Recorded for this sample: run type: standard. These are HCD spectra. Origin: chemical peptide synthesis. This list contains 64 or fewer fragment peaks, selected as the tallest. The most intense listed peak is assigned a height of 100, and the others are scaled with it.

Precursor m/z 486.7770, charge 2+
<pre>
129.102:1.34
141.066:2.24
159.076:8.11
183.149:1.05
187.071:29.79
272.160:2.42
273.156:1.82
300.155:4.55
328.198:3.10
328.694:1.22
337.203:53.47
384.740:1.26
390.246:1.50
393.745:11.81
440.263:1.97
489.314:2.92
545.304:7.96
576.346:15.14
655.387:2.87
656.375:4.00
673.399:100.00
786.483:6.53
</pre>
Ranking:
1. GELPSVRSK (prob. 99%)
Mods: none
Calculated monoisotopic mass: 971.5400 Da
Mass error: -0.6 ppm
Intensity explained: 95%
Residues the ladder does not order: G1-E2, R7-K9
Fragment ions: y6 (673.399), y6++ (337.203), b2 (187.071), y5 (576.346), y7++ (393.745), a2 (159.076), y7 (786.483), b3 (300.155), y6-NH3 (656.375), y6-H2O++ (328.198), y4 (489.314), y6-H2O (655.387), a3 (272.160), int PSVR (440.263), y3 (390.246), y1-H2O (129.102), y7-H2O++ (384.740), y6-NH3++ (328.694)